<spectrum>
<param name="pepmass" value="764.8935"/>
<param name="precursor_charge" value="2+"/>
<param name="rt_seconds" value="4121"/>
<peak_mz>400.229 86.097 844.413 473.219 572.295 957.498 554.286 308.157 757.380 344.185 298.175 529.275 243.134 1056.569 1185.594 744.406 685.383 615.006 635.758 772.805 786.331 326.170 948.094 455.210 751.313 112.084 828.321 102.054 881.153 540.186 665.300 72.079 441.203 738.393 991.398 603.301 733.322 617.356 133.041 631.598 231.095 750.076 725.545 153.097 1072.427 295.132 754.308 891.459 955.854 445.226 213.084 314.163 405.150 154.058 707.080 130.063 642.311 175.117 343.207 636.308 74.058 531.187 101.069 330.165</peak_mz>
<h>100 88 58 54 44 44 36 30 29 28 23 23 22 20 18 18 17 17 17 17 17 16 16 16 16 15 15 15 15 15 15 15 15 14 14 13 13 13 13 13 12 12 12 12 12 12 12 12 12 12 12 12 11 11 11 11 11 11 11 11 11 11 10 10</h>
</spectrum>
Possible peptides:
- ETIEVISDLEPQR	99%
Molecular formula: C65H109N17O25 | Precursor mass error: -3.7 ppm | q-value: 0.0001 | From protein: SAM-dependent methyltransferase (pcm3, I3R3K7) | Precursor neutral mass: 1527.772 Da
Labelled peaks: immonium V (72.079), immonium L/I (86.097), a1 (102.054), y1 (175.117), b2-18 (213.084), b2 (231.095), internal IE (243.134), b3-18 (326.170), b3 (344.185), y3 (400.229), a4 (445.226), b4-18 (455.210), b4 (473.219), y4 (529.275), b5-18 (554.286), b5 (572.295), b6 (685.383), y6 (757.380), y7 (844.413), y8 (957.498), y9 (1056.569), y10 (1185.594)

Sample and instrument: Sample organism: Haloferax mediterranei ATCC 33500. Conditions of this sample: strain: R-4 (ATCC 33500); material: membrane fraction (detergent micelles); genotype: wild type; treatment: anaerobic with 50 mM nitrate (denitrifying); time: 6 days anaerobic incubation; medium: 20% salt water with 0.5% yeast extract; extract: Triton X-100 solubilised membrane proteins; method: reversed-phase peptide LC, positive ESI QTOF, Auto MS/MS. Protease: trypsin. Fragmentation: CID.